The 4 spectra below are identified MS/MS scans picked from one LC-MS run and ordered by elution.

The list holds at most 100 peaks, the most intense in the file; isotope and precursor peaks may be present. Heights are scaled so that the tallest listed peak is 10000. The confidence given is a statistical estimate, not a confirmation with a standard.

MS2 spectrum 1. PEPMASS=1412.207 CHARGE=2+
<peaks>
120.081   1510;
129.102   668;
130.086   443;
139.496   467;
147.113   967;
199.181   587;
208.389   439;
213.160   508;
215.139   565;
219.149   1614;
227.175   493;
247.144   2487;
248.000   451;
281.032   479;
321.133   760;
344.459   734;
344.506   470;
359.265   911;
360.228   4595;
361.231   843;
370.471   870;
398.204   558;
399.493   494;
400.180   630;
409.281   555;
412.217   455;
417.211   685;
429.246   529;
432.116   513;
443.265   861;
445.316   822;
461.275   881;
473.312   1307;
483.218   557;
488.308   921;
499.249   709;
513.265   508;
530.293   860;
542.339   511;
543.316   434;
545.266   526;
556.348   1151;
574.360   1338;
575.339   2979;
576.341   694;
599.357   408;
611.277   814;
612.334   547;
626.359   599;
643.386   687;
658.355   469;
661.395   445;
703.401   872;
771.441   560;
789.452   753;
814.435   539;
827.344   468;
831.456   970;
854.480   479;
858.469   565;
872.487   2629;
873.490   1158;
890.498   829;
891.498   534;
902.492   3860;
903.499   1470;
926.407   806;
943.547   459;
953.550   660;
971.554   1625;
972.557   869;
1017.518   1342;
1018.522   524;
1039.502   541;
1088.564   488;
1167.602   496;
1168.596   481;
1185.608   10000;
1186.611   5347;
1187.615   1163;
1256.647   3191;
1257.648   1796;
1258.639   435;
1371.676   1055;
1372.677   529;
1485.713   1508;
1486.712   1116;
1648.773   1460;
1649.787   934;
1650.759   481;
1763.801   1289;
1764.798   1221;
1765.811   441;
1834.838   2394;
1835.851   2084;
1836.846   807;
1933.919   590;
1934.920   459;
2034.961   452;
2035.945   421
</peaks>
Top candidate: FVLLTSGATVADYNDAPADAQQSEVLK (confident)
Peak labels: 147.11 (y1); 359.27 (y3); 488.31 (y4); 575.34 (y5); 703.40 (y6); 831.46 (y7); 902.49 (y8); 1017.52 (y9); 1088.56 (y10); 1185.61 (y11); 1256.65 (y12); 1371.68 (y13); 1485.71 (y14); 1648.77 (y15); 1763.80 (y16); 1834.84 (y17); 1933.92 (y18); 2034.96 (y19); 247.14 (b2); 360.23 (b3); 473.31 (b4); 574.36 (b5); 661.40 (b6); 789.45 (b8); 890.50 (b9); 129.10 (y1-H2O); 130.09 (y1-NH3); 814.44 (y7-NH3); 1167.60 (y11-H2O); 556.35 (b5-H2O); 643.39 (b6-H2O); 771.44 (b8-H2O); 872.49 (b9-H2O); 971.55 (b10-H2O); 219.15 (a2); 445.32 (a4); 199.18 (internal LL-CO); 213.16 (internal VL); 215.14 (internal LT); 227.18 (internal LL); 483.22 (internal PADAQ); 611.28 (internal PADAQQ); 120.08 (imm(F)); 361.23 (b3 isotope); 576.34 (y5 isotope); 873.49 (b9-H2O isotope); 891.50 (b9 isotope); 903.50 (y8 isotope); 972.56 (b10-H2O isotope); 1018.52 (y9 isotope); 1168.60 (y11-H2O isotope); 1186.61 (y11 isotope); 1187.62 (y11 2nd isotope); 1257.65 (y12 isotope); 1372.68 (y13 isotope); 1486.71 (y14 isotope); 1649.79 (y15 isotope); 1764.80 (y16 isotope); 1765.81 (y16 2nd isotope); 1835.85 (y17 isotope); 1836.85 (y17 2nd isotope); 1934.92 (y18 isotope)

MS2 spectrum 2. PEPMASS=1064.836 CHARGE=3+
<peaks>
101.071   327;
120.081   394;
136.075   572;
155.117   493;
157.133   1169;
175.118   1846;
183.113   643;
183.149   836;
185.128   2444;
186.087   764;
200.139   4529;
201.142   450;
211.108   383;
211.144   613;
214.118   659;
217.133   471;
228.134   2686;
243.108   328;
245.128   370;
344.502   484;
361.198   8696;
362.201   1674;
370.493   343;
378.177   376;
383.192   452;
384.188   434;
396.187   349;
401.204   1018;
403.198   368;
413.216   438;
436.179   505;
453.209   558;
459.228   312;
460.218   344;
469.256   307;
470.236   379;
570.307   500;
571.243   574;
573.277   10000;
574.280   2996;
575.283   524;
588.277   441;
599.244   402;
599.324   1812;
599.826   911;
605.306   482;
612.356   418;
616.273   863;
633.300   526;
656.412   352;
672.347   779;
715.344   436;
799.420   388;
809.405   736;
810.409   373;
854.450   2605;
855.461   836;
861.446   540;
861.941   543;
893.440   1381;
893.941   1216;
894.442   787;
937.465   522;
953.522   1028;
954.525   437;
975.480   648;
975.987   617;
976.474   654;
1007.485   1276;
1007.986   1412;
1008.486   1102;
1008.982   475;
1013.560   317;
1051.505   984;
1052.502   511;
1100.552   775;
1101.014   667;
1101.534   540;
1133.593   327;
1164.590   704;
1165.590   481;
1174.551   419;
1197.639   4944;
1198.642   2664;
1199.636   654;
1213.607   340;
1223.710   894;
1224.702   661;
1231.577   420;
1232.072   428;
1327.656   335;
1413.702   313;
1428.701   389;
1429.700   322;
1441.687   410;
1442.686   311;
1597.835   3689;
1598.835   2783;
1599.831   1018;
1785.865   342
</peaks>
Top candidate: NLGQGYVNFGEPMPLM[+15.9949]TYLNQHVPDWR (confident)
Peak labels: 175.12 (y1); 361.20 (y2); 573.28 (y4); 672.35 (y5); 809.41 (y6); 937.47 (y7); 1051.51 (y8); 1164.59 (y9); 1327.66 (y10); 1428.70 (y11); 1785.87 (y14); 893.44 (y14++); 1007.49 (y16++); 228.13 (b2); 413.22 (b4); 470.24 (b5); 633.30 (b6); 861.45 (y14-CH4SO++); 211.11 (b2-NH3); 396.19 (b4-NH3); 453.21 (b5-NH3); 616.27 (b6-NH3); 715.34 (b7-NH3); 200.14 (a2); 605.31 (a6); 183.15 (internal PL-CO); 186.09 (internal GQ); 211.14 (internal PL); 214.12 (internal VN); 243.11 (internal NQ); 459.23 (internal PLM[+15.9949]T); 101.07 (imm(Q)); 120.08 (imm(F)); 136.08 (imm(Y)); 201.14 (a2 isotope); 362.20 (y2 isotope); 574.28 (y4 isotope); 575.28 (y4 2nd isotope); 810.41 (y6 isotope); 861.94 (y14-CH4SO++ isotope); 893.94 (y14++ isotope); 894.44 (y14++ 2nd isotope); 1007.99 (y16++ isotope); 1008.49 (y16++ 2nd isotope); 1008.98 (y16++ 3rd isotope); 1052.50 (y8 isotope); 1165.59 (y9 isotope); 1429.70 (y11 isotope)

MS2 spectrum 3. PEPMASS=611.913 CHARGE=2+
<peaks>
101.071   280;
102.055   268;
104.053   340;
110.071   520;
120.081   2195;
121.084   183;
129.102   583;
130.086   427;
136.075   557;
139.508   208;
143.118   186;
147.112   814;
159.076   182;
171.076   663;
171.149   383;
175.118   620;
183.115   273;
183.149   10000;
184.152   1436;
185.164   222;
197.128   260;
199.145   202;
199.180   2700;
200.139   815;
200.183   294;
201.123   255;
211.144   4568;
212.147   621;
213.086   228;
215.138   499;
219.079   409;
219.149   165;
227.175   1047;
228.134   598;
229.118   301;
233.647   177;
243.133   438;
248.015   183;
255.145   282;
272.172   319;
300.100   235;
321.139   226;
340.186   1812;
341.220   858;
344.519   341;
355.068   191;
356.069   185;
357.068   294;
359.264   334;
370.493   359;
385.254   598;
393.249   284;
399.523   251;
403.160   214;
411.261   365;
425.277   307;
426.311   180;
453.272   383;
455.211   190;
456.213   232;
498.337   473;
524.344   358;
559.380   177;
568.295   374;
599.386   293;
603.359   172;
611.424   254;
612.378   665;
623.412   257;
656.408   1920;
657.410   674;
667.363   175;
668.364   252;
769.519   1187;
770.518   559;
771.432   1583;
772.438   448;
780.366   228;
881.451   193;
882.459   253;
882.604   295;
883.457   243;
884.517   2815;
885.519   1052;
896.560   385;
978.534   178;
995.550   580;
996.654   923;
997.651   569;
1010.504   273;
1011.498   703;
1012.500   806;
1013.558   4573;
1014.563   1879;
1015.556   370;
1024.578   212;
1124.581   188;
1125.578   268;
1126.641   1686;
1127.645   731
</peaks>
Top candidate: LLNLPLSILVK (fairly confident)
Peak labels: 147.11 (y1); 359.26 (y3); 559.38 (y5); 769.52 (y7); 882.60 (y8); 996.65 (y9); 227.18 (b2); 341.22 (b3); 129.10 (y1-H2O); 130.09 (y1-NH3); 199.18 (a2); 200.18 (a2 isotope); 770.52 (y7 isotope); 997.65 (y9 isotope)

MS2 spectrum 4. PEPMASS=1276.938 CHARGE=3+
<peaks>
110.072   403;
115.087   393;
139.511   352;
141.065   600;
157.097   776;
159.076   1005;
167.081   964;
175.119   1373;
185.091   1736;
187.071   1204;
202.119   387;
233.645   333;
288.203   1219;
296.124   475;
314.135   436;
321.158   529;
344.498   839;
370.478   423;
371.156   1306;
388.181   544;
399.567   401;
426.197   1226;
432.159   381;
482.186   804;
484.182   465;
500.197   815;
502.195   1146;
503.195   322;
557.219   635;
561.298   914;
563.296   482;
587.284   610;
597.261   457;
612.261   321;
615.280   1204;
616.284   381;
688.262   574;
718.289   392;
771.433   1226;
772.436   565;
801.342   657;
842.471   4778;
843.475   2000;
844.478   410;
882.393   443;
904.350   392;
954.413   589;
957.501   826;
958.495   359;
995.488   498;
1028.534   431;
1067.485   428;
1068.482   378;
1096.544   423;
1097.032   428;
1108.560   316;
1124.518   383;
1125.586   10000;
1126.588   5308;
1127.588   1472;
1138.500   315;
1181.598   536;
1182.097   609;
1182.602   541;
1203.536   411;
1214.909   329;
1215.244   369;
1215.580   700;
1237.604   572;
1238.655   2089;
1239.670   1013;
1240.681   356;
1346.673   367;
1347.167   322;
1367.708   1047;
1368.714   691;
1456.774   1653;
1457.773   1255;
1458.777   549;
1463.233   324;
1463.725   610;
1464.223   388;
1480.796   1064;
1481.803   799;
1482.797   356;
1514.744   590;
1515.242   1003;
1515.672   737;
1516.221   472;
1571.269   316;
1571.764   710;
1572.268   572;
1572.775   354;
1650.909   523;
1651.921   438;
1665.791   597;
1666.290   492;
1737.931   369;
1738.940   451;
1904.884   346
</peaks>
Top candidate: GEPSEGMLCSFSELGISDDHSGIIELPADAPIGTDIR (confident)
Peak labels: 175.12 (y1); 288.20 (y2); 202.12 (y3++); 561.30 (y5); 771.43 (y7); 842.47 (y8); 957.50 (y9); 1028.53 (y10); 1125.59 (y11); 563.30 (y11++); 1238.66 (y12); 1367.71 (y13); 1480.80 (y14); 1650.91 (y16); 1737.93 (y17); 1096.54 (y21++); 1181.60 (y23++); 1463.23 (y28++); 1514.74 (y29++); 1571.27 (y30++); 1214.91 (y35+++); 187.07 (b2); 371.16 (b4); 500.20 (b5); 557.22 (b6); 688.26 (b7); 801.34 (b8); 904.35 (b9); 1108.56 (y11-NH3); 482.19 (b5-H2O); 159.08 (a2); 157.10 (internal PS-CO); 167.08 (internal PS-H2O); 185.09 (internal PS); 296.12 (internal EPS-H2O); 314.14 (internal EPS); 502.20 (internal PSEGM); 615.28 (internal PSEGML); 110.07 (imm(H)); 503.20 (internal PSEGM isotope); 616.28 (internal PSEGML isotope); 772.44 (y7 isotope); 843.48 (y8 isotope); 844.48 (y8 2nd isotope); 1126.59 (y11 isotope); 1127.59 (y11 2nd isotope); 1182.10 (y23++ isotope); 1182.60 (y23++ 2nd isotope); 1215.24 (y35+++ isotope); 1215.58 (y35+++ 2nd isotope); 1368.71 (y13 isotope); 1463.73 (y28++ isotope); 1464.22 (y28++ 2nd isotope); 1481.80 (y14 isotope); 1482.80 (y14 2nd isotope); 1515.24 (y29++ isotope); 1571.76 (y30++ isotope); 1572.27 (y30++ 2nd isotope); 1572.78 (y30++ 3rd isotope); 1651.92 (y16 isotope); 1738.94 (y17 isotope)

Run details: Digest: trypsin. The mass spectrometer was Q Exactive.